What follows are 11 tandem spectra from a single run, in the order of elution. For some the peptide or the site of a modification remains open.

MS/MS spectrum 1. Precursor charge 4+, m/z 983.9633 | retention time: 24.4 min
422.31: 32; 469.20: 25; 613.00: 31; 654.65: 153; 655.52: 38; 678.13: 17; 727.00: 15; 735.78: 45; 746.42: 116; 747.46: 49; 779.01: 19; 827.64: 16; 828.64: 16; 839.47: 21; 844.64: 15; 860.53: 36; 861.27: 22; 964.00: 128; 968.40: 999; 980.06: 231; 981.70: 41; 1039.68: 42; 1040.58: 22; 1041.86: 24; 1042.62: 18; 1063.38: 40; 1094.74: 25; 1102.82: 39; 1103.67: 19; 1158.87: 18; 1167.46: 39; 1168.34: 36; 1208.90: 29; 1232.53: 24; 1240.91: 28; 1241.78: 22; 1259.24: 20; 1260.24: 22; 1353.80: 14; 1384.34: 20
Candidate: RPQYSNPPVQGEVM[Oxidation]EGADNQGAGEQGRPVRQNMYR selected as M+1
Chance of being right: 0.50
Alternatives: RPQYSNPPVQGEVM[Oxidation]EGADNQGAGEQ[Deamidated]GRPVRQNMYR, 0.10; RPQYSNPPVQGEVM[Oxidation]EGADNQGAGEQGRPVRQN[Deamidated]MYR, 0.10
Assignments, taking the likeliest candidate:
mz,ion
422.31,b7++
469.20,y3+
613.00,b11++
654.65,y17+++
746.42,b6+
747.46,b6+ M+1
1039.68,b9+
1040.58,b9+ M+1
1063.38,y8+
1102.82,y20++

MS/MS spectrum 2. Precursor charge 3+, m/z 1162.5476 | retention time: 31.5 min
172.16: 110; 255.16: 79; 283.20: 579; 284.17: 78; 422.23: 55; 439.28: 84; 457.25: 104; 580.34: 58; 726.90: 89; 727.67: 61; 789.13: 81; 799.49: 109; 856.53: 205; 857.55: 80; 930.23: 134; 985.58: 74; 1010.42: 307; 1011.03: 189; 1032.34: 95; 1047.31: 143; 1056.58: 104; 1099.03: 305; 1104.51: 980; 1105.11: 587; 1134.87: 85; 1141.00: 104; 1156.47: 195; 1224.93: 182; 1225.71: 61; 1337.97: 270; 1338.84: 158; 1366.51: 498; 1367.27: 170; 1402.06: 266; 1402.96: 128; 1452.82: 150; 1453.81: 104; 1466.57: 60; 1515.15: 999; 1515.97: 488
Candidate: SSPGQPEAGPEGAQERPSQ[Deamidated]AAPAVEAEGPGSSQAPR
Chance of being right: 0.45
Alternatives: SSPGQPEAGPEGAQ[Deamidated]ERPSQAAPAVEAEGPGSSQAPR, 0.30; SSPGQPEAGPEGAQERPSQAAPAVEAEGPGSSQAPR selected as M+1, 0.05
Assignments, taking the likeliest candidate:
mz,ion
172.16,y3++
439.28,b5-H2O+
457.25,b5+
726.90,y15++
799.49,y8+
856.53,y9+
857.55,y9+ M+1
985.58,y10+
1032.34,y21++
1056.58,y11+
1104.51,y34+++
1224.93,y25++
1337.97,y27++ or y14-H2O+
1366.51,y28++
1402.06,y29++
1452.82,y15+
1453.81,y15+ M+1
1466.57,y30++
1515.15,y31++

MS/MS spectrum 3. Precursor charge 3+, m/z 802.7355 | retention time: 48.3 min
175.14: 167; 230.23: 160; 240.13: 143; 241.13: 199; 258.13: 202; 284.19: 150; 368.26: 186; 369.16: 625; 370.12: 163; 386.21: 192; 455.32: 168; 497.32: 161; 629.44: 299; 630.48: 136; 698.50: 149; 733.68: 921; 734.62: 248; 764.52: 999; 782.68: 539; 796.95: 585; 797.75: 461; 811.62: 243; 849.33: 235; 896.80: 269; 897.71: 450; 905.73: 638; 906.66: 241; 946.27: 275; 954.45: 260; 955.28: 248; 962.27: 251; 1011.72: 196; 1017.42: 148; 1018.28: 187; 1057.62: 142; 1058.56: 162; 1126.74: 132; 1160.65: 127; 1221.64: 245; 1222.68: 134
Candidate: QEQINTEPLEDTVLS[Phospho]PTKKR
Chance of being right: 0.98
Alternatives: none found
Molecular formula: C99H169N28O39P
Precursor mass error: +0.3 ppm
Backbone bonds with an ion: 8 of 19
Stretches of unproven order: Q1-E2, T6-E7, P8-V13, L14-S15, P16-K19
Assignments:
mz,ion
175.14,y1+
230.23,a2+
240.13,b2-H2O+
241.13,b2-NH3+
258.13,b2+
368.26,b3-H2O+
369.16,b3-NH3+
370.12,b3-NH3+ M+1
386.21,b3+
455.32,y7++
629.44,y5+
630.48,y5+ M+1
698.50,y6-H3PO4+
733.68,y13-H3PO4++ or y12++
782.68,y13++
811.62,y7-H3PO4+
897.71,y15++
905.73,y16-H3PO4++
954.45,y16++
962.27,y17-H3PO4++
1126.74,y10-H3PO4+

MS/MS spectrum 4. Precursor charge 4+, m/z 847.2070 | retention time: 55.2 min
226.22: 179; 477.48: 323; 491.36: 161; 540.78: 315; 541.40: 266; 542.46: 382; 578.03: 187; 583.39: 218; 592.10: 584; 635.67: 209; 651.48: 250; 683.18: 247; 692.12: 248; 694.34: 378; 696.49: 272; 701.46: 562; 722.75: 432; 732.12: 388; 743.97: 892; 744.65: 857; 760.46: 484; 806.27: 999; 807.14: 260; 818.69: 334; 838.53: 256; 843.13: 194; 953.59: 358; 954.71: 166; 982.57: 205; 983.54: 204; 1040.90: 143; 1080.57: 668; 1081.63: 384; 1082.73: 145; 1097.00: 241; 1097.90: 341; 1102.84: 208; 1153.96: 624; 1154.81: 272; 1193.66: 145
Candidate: IGPKKPLPDHVSIVEPKDEILPTT[Phospho]PISEQK
Chance of being right: 0.70
Alternatives: IGPKKPLPDHVSIVEPKDEILPT[Phospho]TPISEQK, 0.15
Assignments, taking the likeliest candidate:
mz,ion
491.36,y4+
540.78,y9++
542.46,b10++
592.10,b11++
635.67,b12++ or y16+++
651.48,b18+++
692.12,b13++
694.34,b19+++
701.46,y6+
732.12,b20+++
806.27,b15++
982.57,y9-H3PO4+
1040.90,b19++
1080.57,y9+
1081.63,y9+ M+1
1097.00,b20++
1102.84,y19++
1153.96,b21++
1193.66,y10+

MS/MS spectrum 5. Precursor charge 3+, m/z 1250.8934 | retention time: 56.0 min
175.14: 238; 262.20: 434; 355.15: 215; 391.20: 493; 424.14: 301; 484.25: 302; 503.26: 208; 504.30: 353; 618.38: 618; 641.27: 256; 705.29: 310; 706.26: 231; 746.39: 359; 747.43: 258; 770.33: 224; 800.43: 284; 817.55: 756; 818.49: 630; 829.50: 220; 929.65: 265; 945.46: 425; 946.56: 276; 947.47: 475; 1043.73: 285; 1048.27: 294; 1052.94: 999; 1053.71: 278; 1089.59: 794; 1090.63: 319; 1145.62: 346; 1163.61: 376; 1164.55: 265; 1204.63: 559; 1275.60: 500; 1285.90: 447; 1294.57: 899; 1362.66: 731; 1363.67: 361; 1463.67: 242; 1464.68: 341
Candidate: MATSQADIETDPGISEPDGATAQTSADGSQAQNLESR selected as M+1
Chance of being right: 0.75
Alternatives: MATSQADIETDPGISEPDGATAQ[Deamidated]TSADGSQAQNLESR, 0.10
Assignments, taking the likeliest candidate:
mz,ion
175.14,y1+
262.20,y2+
391.20,y3+ or b4+
504.30,y4+
618.38,y5+
705.29,b7+
746.39,y6+
800.43,b8-H2O+ or y7-NH3+
817.55,y7+
945.46,y8+
947.47,b9+
1043.73,y21-H2O++
1052.94,y21++
1089.59,y10+
1090.63,y10+ M+1
1163.61,b11+
1164.55,b11+ M+1
1204.63,y11+
1275.60,y12+
1294.57,y26++
1362.66,y13+
1363.67,y13+ M+1
1463.67,y14+

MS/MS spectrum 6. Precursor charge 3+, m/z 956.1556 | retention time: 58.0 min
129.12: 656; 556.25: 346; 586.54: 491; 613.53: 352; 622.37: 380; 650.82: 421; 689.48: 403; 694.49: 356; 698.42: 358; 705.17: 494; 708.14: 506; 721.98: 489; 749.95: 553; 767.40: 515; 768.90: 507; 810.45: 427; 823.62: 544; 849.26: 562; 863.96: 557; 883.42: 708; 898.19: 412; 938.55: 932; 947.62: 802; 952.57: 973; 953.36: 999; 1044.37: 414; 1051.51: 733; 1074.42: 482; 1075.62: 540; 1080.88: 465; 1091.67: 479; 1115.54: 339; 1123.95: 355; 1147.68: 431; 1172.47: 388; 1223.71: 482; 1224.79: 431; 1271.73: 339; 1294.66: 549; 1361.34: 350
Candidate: AEKQVETEEAGVVTTATASVNLKVS[Phospho]PK
Chance of being right: 0.65
Alternatives: none found
Assignments:
mz,ion
129.12,y1-H2O+
556.25,b5+
694.49,y20+++
698.42,y13++
767.40,y7-H3PO4+
1044.37,b9+
1051.51,y9+
1091.67,y21++
1115.54,b10+
1172.47,b11+
1223.71,y11+
1224.79,y11+ M+1
1271.73,b12+
1294.66,y12+

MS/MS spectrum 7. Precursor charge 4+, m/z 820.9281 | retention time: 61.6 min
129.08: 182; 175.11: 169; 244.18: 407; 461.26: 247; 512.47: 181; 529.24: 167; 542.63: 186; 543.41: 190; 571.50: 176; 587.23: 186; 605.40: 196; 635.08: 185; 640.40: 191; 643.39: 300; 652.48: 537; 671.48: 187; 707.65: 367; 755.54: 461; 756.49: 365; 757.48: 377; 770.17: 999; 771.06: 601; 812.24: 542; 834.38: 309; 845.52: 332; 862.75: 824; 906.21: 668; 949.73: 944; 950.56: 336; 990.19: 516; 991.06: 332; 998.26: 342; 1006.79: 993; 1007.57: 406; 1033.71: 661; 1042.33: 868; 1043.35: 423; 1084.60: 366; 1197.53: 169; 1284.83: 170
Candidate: KNFAPGETPAAIANSSGQPYQPLREVLPGNR selected as M+1
Chance of being right: 0.75
Alternatives: KNFAPGETPAAIANSSGQPYQPLREVLPGN[Deamidated]R, 0.10
Assignments, taking the likeliest candidate:
mz,ion
175.11,y1+
461.26,b4+
542.63,b11++
587.23,a6+
635.08,b13++
671.48,y18+++
770.17,y13++ or b16-H2O++
845.52,b8+
862.75,y15++
906.21,y16++
949.73,y17++
1006.79,y18++
1042.33,y19++
1084.60,b11+
1197.53,b12+

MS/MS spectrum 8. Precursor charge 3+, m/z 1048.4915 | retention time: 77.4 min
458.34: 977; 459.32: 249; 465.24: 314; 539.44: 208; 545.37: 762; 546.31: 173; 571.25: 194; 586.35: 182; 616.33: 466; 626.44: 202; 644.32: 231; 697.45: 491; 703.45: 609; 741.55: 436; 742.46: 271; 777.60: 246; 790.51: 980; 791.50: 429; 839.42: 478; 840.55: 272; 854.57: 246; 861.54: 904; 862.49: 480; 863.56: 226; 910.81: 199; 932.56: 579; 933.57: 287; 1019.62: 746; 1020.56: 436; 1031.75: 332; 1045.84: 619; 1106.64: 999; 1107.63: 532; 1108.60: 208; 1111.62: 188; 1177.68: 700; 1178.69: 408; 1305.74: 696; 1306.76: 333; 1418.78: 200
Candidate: TSPVTASDPAGPS[Phospho]YAAATLQASSAASSASPVSR
Chance of being right: 0.45
Alternatives: TS[Phospho]PVTASDPAGPSYAAATLQASSAASSASPVSR, 0.20
Assignments, taking the likeliest candidate:
mz,ion
458.34,y4+
459.32,y4+ M+1
539.44,b6-H2O+
545.37,y5+
546.31,y5+ M+1
616.33,y6+
626.44,b7-H2O+
644.32,b7+
703.45,y7+
777.60,b16++
790.51,y8+
791.50,y8+ M+1
854.57,b18-H2O++
861.54,y9+
862.49,y9+ M+1
932.56,y10+
933.57,y10+ M+1
1019.62,y11+
1020.56,y11+ M+1
1031.75,y22-H3PO4++ or y21++
1106.64,y12+
1107.63,y12+ M+1
1177.68,y13+
1178.69,y13+ M+1
1305.74,y14+
1306.76,y14+ M+1
1418.78,y15+

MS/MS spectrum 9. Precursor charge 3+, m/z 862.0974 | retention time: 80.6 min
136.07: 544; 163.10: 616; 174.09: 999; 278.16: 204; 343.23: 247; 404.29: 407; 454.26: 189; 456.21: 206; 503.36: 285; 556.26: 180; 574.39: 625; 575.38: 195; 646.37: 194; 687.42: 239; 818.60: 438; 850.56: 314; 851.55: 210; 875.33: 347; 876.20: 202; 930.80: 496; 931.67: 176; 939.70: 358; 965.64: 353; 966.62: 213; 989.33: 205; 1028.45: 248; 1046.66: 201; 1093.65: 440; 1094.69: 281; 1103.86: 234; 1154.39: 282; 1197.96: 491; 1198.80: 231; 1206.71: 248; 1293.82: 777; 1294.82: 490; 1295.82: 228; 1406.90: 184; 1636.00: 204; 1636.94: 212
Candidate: none found

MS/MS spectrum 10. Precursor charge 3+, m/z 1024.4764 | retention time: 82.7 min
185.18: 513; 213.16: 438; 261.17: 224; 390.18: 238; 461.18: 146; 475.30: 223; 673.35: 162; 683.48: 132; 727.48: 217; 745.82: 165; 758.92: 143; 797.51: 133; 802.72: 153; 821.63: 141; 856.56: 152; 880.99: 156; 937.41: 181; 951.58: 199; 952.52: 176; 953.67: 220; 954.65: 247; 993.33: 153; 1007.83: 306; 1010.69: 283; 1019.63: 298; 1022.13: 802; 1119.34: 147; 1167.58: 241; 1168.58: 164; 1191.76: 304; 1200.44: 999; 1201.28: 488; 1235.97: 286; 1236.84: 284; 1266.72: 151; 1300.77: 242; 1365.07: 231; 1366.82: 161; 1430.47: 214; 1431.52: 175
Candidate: none found

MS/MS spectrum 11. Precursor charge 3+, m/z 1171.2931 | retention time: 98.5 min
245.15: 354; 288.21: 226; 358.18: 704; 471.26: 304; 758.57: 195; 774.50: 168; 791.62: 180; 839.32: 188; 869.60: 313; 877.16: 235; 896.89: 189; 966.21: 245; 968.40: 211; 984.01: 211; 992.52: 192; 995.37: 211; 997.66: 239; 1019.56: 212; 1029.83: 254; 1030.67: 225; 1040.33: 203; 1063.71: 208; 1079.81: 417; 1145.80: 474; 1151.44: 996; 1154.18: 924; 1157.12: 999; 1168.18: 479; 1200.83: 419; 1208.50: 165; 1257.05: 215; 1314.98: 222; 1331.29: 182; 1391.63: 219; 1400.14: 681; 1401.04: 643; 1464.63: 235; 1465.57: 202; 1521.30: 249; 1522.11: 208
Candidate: DELILEGNDIELVSNSAALIQQATTVKN[Deamidated]KDIR
Chance of being right: 0.55
Alternatives: DELILEGNDIELVSNSAALIQQ[Deamidated]ATTVKNKDIR, 0.15; DELILEGNDIELVSNSAALIQ[Deamidated]QATTVKNKDIR, 0.10
Assignments, taking the likeliest candidate:
mz,ion
245.15,b2+
288.21,y2+
358.18,b3+
471.26,b4+
758.57,y13++
774.50,y6+
877.16,y24+++ or y16-H2O++
1029.83,y19++
1079.81,y20++
1200.83,y22++
1257.05,y23++
1314.98,y24++
1400.14,y26++
1464.63,y27++
1521.30,y28++

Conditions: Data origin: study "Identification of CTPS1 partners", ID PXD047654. The sample comes from Homo sapiens. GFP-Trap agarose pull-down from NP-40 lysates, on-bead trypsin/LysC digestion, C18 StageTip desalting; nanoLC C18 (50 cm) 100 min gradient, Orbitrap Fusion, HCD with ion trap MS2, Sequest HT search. Conditions of this sample: strain: HEK293T; material: cells; extract: GFP-Trap immunoprecipitate, on-bead tryptic digest. The sample was digested using trypsin. Acquired on Orbitrap Fusion with HCD. Fragment masses are of low resolution, good to about 0.5 m/z.